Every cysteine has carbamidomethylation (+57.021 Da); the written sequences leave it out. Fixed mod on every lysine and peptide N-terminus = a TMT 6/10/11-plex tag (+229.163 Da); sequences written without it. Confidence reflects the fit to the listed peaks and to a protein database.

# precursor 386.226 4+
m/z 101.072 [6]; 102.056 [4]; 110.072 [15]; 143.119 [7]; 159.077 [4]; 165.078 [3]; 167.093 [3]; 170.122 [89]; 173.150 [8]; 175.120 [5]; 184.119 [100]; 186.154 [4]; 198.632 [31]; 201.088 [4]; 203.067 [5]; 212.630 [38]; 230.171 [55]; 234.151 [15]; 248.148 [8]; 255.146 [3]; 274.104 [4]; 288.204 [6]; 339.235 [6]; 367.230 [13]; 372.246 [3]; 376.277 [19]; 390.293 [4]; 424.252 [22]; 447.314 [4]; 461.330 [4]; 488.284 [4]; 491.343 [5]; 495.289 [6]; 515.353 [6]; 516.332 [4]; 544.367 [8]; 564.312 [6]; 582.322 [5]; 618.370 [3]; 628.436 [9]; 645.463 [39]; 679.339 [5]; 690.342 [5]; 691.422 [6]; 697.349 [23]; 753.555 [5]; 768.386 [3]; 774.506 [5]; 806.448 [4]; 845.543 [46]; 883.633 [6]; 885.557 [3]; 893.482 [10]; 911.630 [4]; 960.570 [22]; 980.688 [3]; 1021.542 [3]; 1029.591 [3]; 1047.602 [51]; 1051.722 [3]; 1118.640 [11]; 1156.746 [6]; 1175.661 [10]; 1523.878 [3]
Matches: {"HGASDAELRK": "secure"}
Formula: C60[13C]8H114N18[15N]2O20
Theoretical neutral mass: 1540.8727 Da
Matched intensity: 66%
Bonds covered: 8 of 9
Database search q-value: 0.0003
Protein: peptidylprolyl isomerase (H16_A1514, Q0KBH5)
Species: Cupriavidus necator
Observed mass: 1540.875 Da
Termini: one end was not made by the enzyme
Order taken from the database: L8-R9
What each peak is: 102.056: imm. E, 110.072: imm. H, 159.077: internal AS, 184.119: b_1^2, 201.088: internal AE, 203.067: internal SD, 212.630: b_2^2, 230.171: intact tag, 248.148: b_3^2, 274.104: internal ASD, 339.235: a_1, 367.230: b_1, 376.277: y_1, 424.252: b_2, 495.289: b_3, 515.353: y_2-NH3, 564.312: b_4-H2O, 582.322: b_4, 628.436: y_3-NH3, 645.463: y_3, 679.339: b_5-H2O, 697.349: b_5, 768.386: b_6, 774.506: y_4, 845.543: y_5, 960.570: y_6, 1029.591: y_7-H2O, 1047.602: y_7, 1118.640: y_8, 1175.661: y_9

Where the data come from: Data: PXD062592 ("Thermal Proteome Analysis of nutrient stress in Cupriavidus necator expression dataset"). Origin (species): Cupriavidus necator H16. Recorded for this sample: strain: H16; material: cells. Proteins were proteolysed with trypsin. Instrument: Q Exactive. Note that fragments of known charge are reported as if singly charged.